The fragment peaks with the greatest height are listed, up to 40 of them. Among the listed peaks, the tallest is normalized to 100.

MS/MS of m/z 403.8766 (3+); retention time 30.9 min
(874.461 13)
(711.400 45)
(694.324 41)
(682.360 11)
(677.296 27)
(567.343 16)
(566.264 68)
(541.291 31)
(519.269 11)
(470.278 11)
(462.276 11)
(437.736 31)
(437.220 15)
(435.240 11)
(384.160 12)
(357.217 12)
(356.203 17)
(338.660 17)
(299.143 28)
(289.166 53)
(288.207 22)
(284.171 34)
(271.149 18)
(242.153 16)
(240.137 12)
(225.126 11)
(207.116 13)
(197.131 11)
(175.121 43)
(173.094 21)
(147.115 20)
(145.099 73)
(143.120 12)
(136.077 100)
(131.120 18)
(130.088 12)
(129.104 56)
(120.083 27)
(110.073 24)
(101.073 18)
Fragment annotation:
| m/z | ion |
|---|---|
| 175.12 | y1 |
| 541.29 | y4 |
| 271.15 | y4^2 |
| 711.40 | y6 |
| 356.20 | y6^2 |
| 874.46 | y7 |
| 437.74 | y7^2 |
| 519.27 | y8^2 |
| 173.09 | b2 |
| 145.10 | a2 |
| 384.16 | int YYG |
| 101.07 | Q immonium |
| 110.07 | H immonium |
| 136.08 | Y immonium |
Putative peptide: TAYYGIHTQR
Conf.: 0.99
Mods: none; Chemical formula: C54H80N16O16; Monoisotopic mass: 1208.5938 Da; Precursor error: +11.7 ppm; Bond coverage: 5 of 9; Observed mass: 1208.608 Da; Stretches of unproven order: T1-A2, G5-I6, H7-Q9

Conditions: Recorded for this sample: material: bacterial cells; medium: meat simulation medium; time: exponential growth phase. The proteins underwent trypsin digestion. Instrument: Q Exactive HF-X; fragmentation: HCD.